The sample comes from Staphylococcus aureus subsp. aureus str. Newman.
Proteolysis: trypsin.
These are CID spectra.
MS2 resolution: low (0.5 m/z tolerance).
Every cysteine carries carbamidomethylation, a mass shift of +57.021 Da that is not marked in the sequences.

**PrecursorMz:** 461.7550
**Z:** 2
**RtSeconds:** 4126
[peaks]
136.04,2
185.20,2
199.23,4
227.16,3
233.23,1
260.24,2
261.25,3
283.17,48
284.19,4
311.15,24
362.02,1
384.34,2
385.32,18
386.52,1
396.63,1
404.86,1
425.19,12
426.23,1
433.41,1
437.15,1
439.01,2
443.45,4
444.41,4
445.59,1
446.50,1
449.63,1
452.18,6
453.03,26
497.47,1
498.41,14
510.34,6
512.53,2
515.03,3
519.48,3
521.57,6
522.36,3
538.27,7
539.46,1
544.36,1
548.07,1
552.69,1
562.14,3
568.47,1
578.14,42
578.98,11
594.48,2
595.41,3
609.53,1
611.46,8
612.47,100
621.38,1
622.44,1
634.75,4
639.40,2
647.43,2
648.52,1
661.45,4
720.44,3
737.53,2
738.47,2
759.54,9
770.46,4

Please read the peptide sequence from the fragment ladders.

The precursor appears at m/z 461.7550 with charge 2+; its neutral mass is 921.495 Da.

The y-ion series, read from the C-terminus, with a start of 19.018 (water plus a proton):
y 185.20: +166.18 = an open gap
y 284.19: +98.99 = V
y 385.32: +101.13 = T
y 498.41: +113.09 = L/I
y 612.47: +114.06 = N
y 759.54: +147.07 = F
From the last y ion to the whole peptide (MH+): 162.96 = Y

Reading from the N-terminal end, the b series starts at a proton (1.007):
b2 311.15: +310.14 = a gap that could be F + Y, or M(+15.99) + Y
b3 425.19: +114.04 = N
b4 538.27: +113.08 = L/I
b6 738.47: +200.20 = a gap that could be A + E, or L/I + S, or T + V
From the last b ion to the whole peptide (MH+, less water): 166.02 = an open gap

Putting the steps together: YFNLTV[166.18 Da]. This is not a full sequence. Mass does not tell L from I, so L stands for either.

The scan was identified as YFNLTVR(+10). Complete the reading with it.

166.18 = R(+10) (calculated 166.109)
Its calculated mass is 921.495 Da, and the precursor gives 921.495.

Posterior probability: 99%
Annotation:
185.20 → y1
283.17 → a2
284.19 → y2
311.15 → b2
385.32 → y3
386.52 → y3 isotope
425.19 → b3
426.23 → b3 isotope
453.03 → precursor-H2O^2
498.41 → y4
510.34 → a4
538.27 → b4
539.46 → b4 isotope
595.41 → y5-NH3
612.47 → y5
720.44 → b6-H2O
738.47 → b6
759.54 → y6